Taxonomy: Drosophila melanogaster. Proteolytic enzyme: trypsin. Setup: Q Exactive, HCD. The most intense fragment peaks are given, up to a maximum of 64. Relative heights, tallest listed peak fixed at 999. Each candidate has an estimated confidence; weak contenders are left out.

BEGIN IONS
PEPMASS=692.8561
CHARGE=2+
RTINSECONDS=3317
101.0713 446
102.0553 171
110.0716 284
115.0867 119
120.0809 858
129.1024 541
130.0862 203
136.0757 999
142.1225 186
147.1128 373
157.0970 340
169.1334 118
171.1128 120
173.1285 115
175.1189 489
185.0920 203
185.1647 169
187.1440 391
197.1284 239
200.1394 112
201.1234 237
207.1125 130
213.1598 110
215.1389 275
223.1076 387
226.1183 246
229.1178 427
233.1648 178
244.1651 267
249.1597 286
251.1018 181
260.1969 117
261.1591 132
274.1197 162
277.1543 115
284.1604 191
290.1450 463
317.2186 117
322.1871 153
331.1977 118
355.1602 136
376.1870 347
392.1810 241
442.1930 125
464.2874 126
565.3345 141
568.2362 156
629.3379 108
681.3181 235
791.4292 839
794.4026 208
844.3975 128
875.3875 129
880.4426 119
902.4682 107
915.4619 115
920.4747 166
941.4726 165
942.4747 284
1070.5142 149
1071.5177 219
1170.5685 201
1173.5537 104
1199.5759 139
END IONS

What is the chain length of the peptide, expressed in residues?
It contains 12 residues.

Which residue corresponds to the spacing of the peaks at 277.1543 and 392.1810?
The difference is 115.0267, which corresponds to aspartate (D), residue mass 115.0269.

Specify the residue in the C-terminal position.
K = lysine.

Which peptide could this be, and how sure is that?
IYDLAVDTYSPK
Probability correct: 99%

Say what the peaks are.
129.1024 → y1-H2O
130.0862 → y1-NH3
136.0757 → imm. Y
147.1128 → y1
244.1651 → y2
249.1597 → a2
277.1543 → b2
331.1977 → y3
392.1810 → b3
880.4426 → y8

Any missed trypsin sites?
Count: 0.

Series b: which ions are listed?
b2 and b3.

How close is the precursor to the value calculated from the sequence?
That is an error of +3.9 ppm, since the calculated m/z is 692.8534.

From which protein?
Protein purity of essence (poe, Q9VLT5), residues 2154 to 2165.